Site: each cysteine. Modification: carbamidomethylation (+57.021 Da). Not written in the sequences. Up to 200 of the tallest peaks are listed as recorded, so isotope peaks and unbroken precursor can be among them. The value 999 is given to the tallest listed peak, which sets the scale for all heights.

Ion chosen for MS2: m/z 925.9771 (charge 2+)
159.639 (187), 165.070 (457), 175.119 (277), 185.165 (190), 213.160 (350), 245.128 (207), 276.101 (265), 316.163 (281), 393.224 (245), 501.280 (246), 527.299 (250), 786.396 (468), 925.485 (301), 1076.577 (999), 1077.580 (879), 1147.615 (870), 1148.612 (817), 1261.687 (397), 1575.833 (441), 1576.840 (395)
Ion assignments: 175.119 y1; 393.224 y3; 1076.577 y10; 1147.615 y11; 1575.833 y15; 276.101 b2; 245.128 internal-PF; 316.163 internal-PFA; 1077.580 y10 M+1; 1148.612 y11 M+1; 1576.840 y15 M+1
Putative peptide: M(+15.99)QPFAIAPSILSADFAR [0.90]
Chemical formula: C84H131N21O24S
Calculated mass: 1849.9397 Da
Precursor error: -0.0 ppm
Backbone bonds with an ion: 5 of 16
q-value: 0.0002
Measured neutral mass: 1849.940 Da
Stretches of unproven order: M1-Q2, P3-I6, P8-D14, F15-A16

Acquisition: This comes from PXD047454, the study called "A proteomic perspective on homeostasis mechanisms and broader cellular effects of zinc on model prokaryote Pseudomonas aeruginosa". The origin of the sample is Pseudomonas aeruginosa PAO1. The sample: material: cells; medium: M9 minimal medium; time: 16 h (mid-log phase). Enzyme used for proteolysis: trypsin. Instrument = Q Exactive.